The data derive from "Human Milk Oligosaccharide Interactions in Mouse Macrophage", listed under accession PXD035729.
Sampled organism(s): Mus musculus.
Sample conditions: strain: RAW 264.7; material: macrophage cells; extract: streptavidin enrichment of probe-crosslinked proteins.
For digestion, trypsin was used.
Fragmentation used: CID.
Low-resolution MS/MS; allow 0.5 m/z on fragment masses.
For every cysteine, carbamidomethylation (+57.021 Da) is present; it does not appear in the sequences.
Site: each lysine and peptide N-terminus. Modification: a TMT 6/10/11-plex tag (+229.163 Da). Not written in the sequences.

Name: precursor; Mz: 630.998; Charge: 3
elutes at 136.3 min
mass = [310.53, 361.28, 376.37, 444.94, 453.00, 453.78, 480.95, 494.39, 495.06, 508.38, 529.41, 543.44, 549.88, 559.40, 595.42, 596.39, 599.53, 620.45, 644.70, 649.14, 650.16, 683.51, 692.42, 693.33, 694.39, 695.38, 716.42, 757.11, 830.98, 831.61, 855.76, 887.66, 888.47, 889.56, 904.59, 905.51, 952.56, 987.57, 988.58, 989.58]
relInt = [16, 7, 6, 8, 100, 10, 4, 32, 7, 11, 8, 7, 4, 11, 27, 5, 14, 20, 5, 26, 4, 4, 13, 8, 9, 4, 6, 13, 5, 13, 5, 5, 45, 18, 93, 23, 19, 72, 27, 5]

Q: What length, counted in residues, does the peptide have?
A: 14 residues in total.

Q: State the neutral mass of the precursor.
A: The expression (m/z − 1.00728) × 3 evaluates to 1889.972 Da.

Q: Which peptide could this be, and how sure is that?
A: EAVDEDVPLVSFWR [0.99]

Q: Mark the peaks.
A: 361.28 y2 | 453.00 y7++ | 494.39 b7++ | 508.38 y3 | 529.41 b3 | 595.42 y4 | 596.39 y4 isotope | 599.53 b9++ | 649.14 b10++ | 683.51 b11-H2O++ | 692.42 b11++ | 694.39 y5 | 695.38 y5 isotope | 757.11 b12-H2O++ | 888.47 b6 | 889.56 b6 isotope | 904.59 y7 | 905.51 y7 isotope | 987.57 b7 | 988.58 b7 isotope

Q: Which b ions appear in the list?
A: b3, b6, b7, b9, b10 and b11.

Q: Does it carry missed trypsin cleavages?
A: No missed sites.

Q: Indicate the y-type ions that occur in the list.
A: y2, y3, y4, y5 and y7.

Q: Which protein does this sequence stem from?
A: ATP-dependent translocase ABCB1 (Abcb1b, P06795), residues 684 to 697.